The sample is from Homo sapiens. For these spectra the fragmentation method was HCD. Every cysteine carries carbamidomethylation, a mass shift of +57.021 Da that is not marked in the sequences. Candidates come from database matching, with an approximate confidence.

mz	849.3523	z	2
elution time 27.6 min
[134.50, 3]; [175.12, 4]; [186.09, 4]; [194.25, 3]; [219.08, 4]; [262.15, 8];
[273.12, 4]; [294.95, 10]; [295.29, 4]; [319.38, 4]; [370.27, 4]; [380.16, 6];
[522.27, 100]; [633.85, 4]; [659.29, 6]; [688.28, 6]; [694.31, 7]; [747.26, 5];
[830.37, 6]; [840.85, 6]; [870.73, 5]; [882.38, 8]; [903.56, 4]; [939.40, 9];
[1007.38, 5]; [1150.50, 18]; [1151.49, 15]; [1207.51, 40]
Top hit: MSSGQGPNGGMGDPYSR (99%)
Calculated monoisotopic mass: 1696.6934 Da
Matched intensity: 75%
Source protein: AT-rich interactive domain-containing protein 1A (ARID1A, O14497)
Protein positions: 1246-1262
Measured neutral mass: 1696.690 Da
Order taken from the database: M1-S2, S3-Q5, P7-N8, G10-M11, G12-D13, P14-Y15
Fragment ions: y1 175.12; GQ internal 186.09; b2 219.08; y2 262.15; SGQ internal 273.12; y4 522.27; y13-H2O++ 659.29; y14-NH3++ 688.28; y6 694.31; p-NH3++ 840.85; y8 882.38; y9 939.40; y11 1150.50; y12 1207.51